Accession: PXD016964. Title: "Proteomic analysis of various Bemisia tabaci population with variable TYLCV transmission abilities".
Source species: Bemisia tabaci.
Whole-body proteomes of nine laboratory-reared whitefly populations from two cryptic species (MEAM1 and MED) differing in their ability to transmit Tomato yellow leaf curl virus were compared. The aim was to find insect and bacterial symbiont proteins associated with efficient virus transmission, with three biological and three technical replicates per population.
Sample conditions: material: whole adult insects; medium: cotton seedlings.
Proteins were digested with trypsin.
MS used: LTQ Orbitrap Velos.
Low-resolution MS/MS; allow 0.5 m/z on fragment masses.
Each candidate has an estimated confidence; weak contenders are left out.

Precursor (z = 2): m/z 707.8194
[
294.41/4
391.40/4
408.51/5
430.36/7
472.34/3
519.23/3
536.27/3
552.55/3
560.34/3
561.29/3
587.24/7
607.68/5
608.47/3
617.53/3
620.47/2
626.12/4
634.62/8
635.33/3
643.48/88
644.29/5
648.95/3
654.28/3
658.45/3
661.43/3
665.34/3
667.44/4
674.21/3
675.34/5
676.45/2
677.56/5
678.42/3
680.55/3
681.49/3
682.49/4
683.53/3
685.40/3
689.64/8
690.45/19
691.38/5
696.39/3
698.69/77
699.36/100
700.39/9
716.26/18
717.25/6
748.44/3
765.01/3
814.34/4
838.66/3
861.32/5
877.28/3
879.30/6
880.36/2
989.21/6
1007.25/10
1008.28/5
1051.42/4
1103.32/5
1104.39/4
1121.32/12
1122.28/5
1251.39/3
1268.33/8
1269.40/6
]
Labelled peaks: y4 (536.27); y5 (699.36); y6 (814.34); y9 2+ (643.48); b5 (716.26); b6 (879.30); b7 (1007.25); b8 (1121.32); b9 (1268.33); y4-NH3 (519.23); b6-H2O (861.32); b8-H2O (1103.32); b9-NH3 (1251.39); b9 2+ or y9-H2O 2+ (634.62); parent-H2O 2+ (698.69); y5 isotope (700.39); b5 isotope (717.25); b6 isotope (880.36); b7 isotope (1008.28); b8 isotope (1122.28); b9 isotope (1269.40)
Call: EWREDYQNFK
Confidence: firm
Calculated monoisotopic mass: 1413.6313 Da
Mass error: -5.0 ppm
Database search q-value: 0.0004
Protein: E2 ubiquitin-conjugating enzyme (BEMITA_LOCUS13252, A0A9P0ANA1)
Protein positions: 144-153
Protein's organism: Bemisia tabaci
Order not fixed by the main ion series: W2-E4